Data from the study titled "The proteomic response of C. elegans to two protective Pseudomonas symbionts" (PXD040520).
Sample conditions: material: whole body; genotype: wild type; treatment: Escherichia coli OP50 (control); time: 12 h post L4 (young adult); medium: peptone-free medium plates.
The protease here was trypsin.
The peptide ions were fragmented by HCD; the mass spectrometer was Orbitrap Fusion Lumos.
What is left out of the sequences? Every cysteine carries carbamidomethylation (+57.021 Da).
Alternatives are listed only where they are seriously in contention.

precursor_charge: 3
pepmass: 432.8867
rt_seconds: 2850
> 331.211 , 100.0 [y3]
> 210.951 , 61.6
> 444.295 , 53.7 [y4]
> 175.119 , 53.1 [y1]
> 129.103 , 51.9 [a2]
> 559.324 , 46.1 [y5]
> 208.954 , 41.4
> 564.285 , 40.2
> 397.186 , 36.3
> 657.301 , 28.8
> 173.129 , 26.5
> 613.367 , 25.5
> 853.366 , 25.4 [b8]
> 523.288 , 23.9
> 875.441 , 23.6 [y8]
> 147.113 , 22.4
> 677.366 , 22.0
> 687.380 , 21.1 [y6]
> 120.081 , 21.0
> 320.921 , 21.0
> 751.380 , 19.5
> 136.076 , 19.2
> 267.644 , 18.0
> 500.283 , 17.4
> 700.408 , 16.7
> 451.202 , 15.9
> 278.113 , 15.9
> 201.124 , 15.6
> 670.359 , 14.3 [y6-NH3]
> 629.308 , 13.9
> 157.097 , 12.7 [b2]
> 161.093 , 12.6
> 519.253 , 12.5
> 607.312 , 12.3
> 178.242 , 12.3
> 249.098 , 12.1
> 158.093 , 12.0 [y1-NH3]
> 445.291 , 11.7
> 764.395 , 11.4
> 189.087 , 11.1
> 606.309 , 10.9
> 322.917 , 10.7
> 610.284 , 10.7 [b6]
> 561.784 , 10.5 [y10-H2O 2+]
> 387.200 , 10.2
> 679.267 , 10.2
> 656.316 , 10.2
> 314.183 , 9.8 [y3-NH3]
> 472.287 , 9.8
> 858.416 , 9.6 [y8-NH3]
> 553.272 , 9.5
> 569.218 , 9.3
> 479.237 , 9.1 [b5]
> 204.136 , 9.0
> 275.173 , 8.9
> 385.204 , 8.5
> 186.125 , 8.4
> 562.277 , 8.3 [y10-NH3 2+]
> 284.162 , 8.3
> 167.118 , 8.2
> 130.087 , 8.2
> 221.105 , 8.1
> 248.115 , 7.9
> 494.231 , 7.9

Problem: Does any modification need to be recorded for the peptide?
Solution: Modifications to report: none.

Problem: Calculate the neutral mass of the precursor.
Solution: 1295.638 Da [(m/z − 1.00728) × 3].

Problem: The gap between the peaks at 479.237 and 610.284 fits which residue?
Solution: That is a gap of 131.047, so it matches methionine (M) (residue mass 131.040).

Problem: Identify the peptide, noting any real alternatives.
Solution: GVQHGMQDIGVR
Confidence: firm, 99%

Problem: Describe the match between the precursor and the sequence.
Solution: m/z (calc) = 432.8874; error = -1.7 ppm.

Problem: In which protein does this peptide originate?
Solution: Inosine-5'-monophosphate dehydrogenase (T22D1.3, Q9GZH3), residues 483 to 494 (other genes whose proteins hold it: 1).

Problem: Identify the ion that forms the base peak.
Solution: mz=331.211; ion=y3; description=the last 3 residues (GVR), charge 1+

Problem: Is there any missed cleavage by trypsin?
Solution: Zero.